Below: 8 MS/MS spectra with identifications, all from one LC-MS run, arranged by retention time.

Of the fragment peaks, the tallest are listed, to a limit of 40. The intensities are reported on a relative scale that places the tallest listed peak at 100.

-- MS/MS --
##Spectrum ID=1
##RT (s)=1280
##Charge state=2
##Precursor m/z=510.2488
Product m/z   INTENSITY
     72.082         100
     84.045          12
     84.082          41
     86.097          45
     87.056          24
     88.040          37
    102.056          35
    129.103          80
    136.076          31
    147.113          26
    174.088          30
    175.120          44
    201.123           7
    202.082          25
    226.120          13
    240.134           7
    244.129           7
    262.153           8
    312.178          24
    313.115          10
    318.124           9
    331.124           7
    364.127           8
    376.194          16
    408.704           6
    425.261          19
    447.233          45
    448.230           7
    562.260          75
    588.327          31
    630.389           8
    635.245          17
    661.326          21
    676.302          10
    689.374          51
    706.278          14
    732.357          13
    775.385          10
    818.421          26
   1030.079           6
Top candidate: NSETYLHR
Confidence: 0.99
Ions assigned: 689.374 -> y5; 86.097 -> immonium L/I; 175.120 -> y1; 102.056 -> immonium E; 588.327 -> y4; 136.076 -> immonium Y; 174.088 -> a2; 818.421 -> y6; 202.082 -> b2; 312.178 -> y2; 87.056 -> a1; 425.261 -> y3; 84.045 -> immonium E-H2O; 313.115 -> b3-H2O; 331.124 -> b3

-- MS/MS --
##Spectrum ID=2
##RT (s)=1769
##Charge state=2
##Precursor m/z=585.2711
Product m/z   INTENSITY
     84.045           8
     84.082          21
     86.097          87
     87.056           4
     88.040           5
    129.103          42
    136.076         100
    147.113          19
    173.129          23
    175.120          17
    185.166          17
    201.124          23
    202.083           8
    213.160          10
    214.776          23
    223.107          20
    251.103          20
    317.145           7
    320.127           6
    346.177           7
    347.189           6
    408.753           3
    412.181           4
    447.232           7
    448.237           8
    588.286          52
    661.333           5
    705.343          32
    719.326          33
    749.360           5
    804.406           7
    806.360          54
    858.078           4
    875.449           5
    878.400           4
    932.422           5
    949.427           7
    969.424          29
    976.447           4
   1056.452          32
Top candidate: ISYSMGNNQR
Confidence: 0.99
Ions assigned: 136.076 -> immonium Y; 86.097 -> immonium L/I; 806.360 -> y7; 588.286 -> y5; 719.326 -> y6; 1056.452 -> y9; 969.424 -> y8; 201.124 -> b2; 173.129 -> a2; 223.107 -> internal-SY-CO; 251.103 -> internal-SY; 175.120 -> y1; 84.045 -> immonium Q-NH3; 346.177 -> b3-H2O; 87.056 -> immonium N

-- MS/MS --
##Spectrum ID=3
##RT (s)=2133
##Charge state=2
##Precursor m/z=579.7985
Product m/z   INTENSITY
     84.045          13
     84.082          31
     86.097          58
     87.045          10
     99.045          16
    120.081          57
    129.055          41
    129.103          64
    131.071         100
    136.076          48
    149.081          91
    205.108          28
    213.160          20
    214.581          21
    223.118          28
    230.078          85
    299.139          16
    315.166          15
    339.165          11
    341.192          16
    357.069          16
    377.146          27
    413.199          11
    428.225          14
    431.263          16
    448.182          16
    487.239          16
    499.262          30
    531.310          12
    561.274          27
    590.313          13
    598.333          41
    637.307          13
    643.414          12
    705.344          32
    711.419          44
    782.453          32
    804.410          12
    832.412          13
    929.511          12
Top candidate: DNFALVASHGK
Confidence: 0.99
Ions assigned: 230.078 -> b2; 129.103 -> y1-H2O; 86.097 -> immonium L/I; 120.081 -> immonium F; 711.419 -> y7; 598.333 -> y6; 782.453 -> y8; 84.082 -> immonium K-NH3; 499.262 -> y5; 377.146 -> b3; 561.274 -> b5; 431.263 -> internal-FALV; 341.192 -> y3; 448.182 -> b4; 428.225 -> y4; 929.511 -> y9

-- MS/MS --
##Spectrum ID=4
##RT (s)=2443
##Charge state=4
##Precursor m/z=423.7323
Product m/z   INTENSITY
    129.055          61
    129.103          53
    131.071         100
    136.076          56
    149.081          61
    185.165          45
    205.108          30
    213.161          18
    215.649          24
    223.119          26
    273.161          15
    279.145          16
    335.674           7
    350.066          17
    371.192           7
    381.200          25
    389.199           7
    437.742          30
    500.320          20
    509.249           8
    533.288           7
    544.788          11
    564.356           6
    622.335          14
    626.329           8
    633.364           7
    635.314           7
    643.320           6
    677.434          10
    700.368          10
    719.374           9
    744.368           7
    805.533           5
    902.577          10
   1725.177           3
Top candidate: LKQAYDVLTDDVRR
Confidence: 0.99
Ions assigned: 136.076 -> immonium Y; 437.742 -> y7++; 381.200 -> y6++; 215.649 -> y3++; 273.161 -> y4++; 544.788 -> y9++; 719.374 -> b6; 744.368 -> y6-NH3; 643.320 -> y5-NH3

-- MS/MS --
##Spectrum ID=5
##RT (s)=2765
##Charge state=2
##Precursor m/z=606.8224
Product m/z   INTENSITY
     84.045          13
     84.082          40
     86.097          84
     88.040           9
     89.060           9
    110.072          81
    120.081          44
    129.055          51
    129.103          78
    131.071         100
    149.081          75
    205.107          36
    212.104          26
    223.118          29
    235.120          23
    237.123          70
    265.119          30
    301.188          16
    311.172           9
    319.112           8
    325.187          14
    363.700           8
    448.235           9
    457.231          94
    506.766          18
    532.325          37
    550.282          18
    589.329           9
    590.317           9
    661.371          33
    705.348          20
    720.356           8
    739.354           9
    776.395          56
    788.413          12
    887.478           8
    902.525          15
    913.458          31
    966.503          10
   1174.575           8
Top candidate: LSVHDEPFLR
Confidence: 0.99
Ions assigned: 457.231 -> y7++; 86.097 -> immonium L/I; 110.072 -> immonium H; 776.395 -> y6; 120.081 -> immonium F; 532.325 -> y4; 661.371 -> y5; 913.458 -> y7; 550.282 -> y9++; 506.766 -> y8++; 84.045 -> immonium E-H2O; 88.040 -> immonium D

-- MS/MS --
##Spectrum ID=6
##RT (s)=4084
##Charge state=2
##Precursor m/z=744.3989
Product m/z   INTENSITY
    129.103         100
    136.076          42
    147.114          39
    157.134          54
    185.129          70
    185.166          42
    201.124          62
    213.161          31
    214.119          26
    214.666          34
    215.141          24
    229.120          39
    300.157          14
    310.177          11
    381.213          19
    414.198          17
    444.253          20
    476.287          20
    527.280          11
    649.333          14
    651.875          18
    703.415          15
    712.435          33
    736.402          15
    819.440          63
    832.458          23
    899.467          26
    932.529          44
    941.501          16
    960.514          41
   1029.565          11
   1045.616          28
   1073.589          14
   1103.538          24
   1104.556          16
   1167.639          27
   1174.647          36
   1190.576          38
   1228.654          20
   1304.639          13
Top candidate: ALLSGFYQQVAYK
Confidence: 0.99
Ions assigned: 129.103 -> y1-H2O; 185.129 -> b2; 157.134 -> a2; 136.076 -> immonium Y; 147.114 -> y1; 1190.576 -> y10; 899.467 -> y7; 381.213 -> y3; 736.402 -> y6; 310.177 -> y2

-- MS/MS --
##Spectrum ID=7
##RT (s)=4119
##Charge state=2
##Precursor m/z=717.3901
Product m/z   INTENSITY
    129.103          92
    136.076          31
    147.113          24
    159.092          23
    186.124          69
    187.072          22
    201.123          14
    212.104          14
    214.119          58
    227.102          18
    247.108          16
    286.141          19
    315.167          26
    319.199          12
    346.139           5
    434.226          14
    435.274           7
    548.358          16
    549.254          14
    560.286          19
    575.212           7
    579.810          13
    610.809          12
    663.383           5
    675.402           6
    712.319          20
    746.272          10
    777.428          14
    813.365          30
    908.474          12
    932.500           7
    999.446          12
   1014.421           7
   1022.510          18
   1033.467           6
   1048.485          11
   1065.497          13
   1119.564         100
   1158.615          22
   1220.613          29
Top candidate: KFPEVDDLIMVK
Confidence: 0.90
Ions assigned: 129.103 -> y1-H2O; 813.365 -> b7-H2O; 147.113 -> y1; 1158.615 -> y10; 579.810 -> y10++; 932.500 -> y8
Probably co-isolated: NVTPNMNDLFIR (2+, m/z 717.36): 214.119 -> b2; 315.167 -> b3; 435.274 -> y3; 548.358 -> y4; 663.383 -> y5; 777.428 -> y6; 1022.510 -> y8; 1119.564 -> y9; 1220.613 -> y10

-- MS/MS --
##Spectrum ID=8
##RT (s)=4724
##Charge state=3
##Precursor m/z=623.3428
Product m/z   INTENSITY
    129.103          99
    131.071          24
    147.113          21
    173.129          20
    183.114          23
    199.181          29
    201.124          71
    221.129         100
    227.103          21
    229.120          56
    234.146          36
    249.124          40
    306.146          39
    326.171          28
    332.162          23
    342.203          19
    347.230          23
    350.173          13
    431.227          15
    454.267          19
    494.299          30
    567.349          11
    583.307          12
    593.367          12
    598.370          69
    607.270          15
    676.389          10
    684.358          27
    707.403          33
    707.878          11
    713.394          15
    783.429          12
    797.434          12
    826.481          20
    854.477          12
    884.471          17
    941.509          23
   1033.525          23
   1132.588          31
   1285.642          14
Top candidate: IDIIKDTQSFNVFLSK
Confidence: 0.99
Ions assigned: 129.103 -> y1-H2O; 201.124 -> a2; 229.120 -> b2; 234.146 -> y2; 707.403 -> y6; 494.299 -> y4; 941.509 -> y8; 347.230 -> y3; 147.113 -> y1; 342.203 -> b3; 1285.642 -> y11; 593.367 -> y5; 854.477 -> y7

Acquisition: Sample source (organism): Plasmodium falciparum 3D7. Sample details: strain: 3D7. Protein cleavage by trypsin. Spectra were acquired by HCD fragmentation; the instrument was Q Exactive HF-X.